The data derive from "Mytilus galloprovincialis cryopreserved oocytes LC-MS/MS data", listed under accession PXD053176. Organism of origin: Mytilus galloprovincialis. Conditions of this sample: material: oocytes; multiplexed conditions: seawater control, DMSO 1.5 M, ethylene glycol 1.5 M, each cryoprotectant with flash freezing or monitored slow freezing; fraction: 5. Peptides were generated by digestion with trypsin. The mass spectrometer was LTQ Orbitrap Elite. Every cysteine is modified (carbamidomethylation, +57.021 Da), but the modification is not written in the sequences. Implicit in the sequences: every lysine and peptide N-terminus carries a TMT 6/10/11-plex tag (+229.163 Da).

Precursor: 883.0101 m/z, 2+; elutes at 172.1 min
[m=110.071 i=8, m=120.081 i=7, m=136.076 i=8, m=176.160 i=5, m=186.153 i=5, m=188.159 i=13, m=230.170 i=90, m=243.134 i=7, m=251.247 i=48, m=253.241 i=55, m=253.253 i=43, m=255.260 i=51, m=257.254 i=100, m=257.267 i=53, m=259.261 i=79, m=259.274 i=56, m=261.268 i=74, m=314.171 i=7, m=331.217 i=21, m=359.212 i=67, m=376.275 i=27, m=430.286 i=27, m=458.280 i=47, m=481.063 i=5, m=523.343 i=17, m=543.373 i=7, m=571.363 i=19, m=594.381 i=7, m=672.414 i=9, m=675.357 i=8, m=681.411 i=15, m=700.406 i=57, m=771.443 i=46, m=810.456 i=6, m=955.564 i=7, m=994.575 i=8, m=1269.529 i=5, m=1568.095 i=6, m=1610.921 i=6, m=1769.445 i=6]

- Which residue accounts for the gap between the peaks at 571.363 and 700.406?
  They sit 129.043 apart, and that matches glutamate (E) (residue mass 129.043).

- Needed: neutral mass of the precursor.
  1764.006 Da [(m/z − 1.00728) × 2].

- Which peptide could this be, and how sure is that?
    EVIEAIAESAFK: 0.99

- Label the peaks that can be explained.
  - 376.28: y1 +K
- 523.34: y2 +F
- 594.38: y3 +A
- 681.41: y4 +S
- 810.46: y5 +E
- 994.58: y7 +IA
- 359.21: b1 +E
- 458.28: b2 +V
- 571.36: b3 +I
- 700.41: b4 +E
- 771.44: b5 +A
- 955.56: b7 +IA
- 331.22: a1
- 430.29: a2
- 543.37: a3
- 672.41: a4
- 314.17: internal-IEA
- 120.08: immonium F
- 230.17: tag ion

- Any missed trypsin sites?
  No.

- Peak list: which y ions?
  y1, y2, y3, y4, y5 and y7.

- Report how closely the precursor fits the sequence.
  We calculate m/z 883.0110, so the error is -1.0 ppm.

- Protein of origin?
  Phosphoinositide phospholipase C (MGAL_10B063215, A0A8B6GJX6), residues 121 to 132.